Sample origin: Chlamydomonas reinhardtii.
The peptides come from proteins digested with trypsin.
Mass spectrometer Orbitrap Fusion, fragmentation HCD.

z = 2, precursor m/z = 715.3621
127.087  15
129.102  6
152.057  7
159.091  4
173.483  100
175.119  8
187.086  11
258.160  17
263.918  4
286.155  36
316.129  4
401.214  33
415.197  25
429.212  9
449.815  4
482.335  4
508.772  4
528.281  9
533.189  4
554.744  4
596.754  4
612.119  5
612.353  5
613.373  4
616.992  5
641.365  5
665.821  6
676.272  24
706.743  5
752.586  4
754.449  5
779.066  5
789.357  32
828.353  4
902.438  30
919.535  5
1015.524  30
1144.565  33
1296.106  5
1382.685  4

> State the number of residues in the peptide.
Length: 11 residues.

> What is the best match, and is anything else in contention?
{"VWELLIC[Carbamidomethyl]DPER": "confident"}

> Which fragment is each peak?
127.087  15 unknown
129.102  6 unknown
152.057  7 unknown
159.091  4 imm W
173.483  100 unknown
175.119  8 y1
187.086  11 unknown
258.160  17 a2
263.918  4 unknown
286.155  36 b2
316.129  4 internal WE
401.214  33 y3
415.197  25 b3
429.212  9 internal WEL
449.815  4 unknown
482.335  4 unknown
508.772  4 unknown
528.281  9 b4
533.189  4 unknown
554.744  4 unknown
596.754  4 unknown
612.119  5 unknown
612.353  5 unknown
613.373  4 a5
616.992  5 unknown
641.365  5 b5
665.821  6 y10^2
676.272  24 y5
706.743  5 unknown
752.586  4 unknown
754.449  5 b6
779.066  5 unknown
789.357  32 y6
828.353  4 unknown
902.438  30 y7
919.535  5 unknown
1015.524  30 y8
1144.565  33 y9
1296.106  5 unknown
1382.685  4 unknown

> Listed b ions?
b2, b3, b4, b5 and b6.

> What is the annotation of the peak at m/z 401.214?
m/z: 401.214 | Ion: y3 | Description: the last 3 residues (PER), charge 1+

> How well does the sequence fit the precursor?
Calc. m/z 715.3608, error +1.8 ppm.